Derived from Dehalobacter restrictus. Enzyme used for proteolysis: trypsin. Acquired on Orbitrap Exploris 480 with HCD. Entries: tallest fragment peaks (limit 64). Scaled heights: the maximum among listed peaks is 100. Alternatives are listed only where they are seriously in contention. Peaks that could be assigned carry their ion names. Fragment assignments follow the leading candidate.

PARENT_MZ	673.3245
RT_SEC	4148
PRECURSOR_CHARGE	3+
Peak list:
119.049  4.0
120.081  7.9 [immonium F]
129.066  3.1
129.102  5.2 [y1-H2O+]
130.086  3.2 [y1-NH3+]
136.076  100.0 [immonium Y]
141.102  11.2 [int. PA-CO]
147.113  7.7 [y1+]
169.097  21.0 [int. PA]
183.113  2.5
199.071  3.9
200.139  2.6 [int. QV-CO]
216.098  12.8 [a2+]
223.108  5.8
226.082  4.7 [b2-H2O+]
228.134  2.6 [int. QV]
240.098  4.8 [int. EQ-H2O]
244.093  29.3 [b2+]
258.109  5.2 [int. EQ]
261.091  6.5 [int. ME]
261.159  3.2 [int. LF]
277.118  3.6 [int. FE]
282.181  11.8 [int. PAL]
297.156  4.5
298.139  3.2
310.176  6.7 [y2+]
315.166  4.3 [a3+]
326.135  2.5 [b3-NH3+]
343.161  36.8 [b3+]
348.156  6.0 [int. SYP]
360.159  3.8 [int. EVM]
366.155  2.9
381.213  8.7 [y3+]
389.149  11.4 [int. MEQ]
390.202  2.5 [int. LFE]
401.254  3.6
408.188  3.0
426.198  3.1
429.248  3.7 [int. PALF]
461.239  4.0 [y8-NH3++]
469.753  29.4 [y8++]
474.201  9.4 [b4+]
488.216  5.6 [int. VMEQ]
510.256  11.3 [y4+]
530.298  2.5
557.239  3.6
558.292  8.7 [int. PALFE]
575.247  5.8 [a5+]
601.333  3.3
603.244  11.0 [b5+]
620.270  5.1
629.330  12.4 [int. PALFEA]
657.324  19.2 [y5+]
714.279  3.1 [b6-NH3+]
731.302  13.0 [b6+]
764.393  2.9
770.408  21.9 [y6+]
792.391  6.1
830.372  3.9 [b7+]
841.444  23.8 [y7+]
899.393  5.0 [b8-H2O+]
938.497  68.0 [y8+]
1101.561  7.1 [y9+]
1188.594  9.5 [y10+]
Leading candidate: NEVMEQVSYPALFEAYK
Confidence in the match: firm
Alternatives: none
PTMs: none; Precursor error: +0.7 ppm; Bonds covered: 15 of 16; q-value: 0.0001; Species: Dehalobacter restrictus; Measured neutral mass: 2016.952 Da; Order not fixed by the main ion series: N1-E2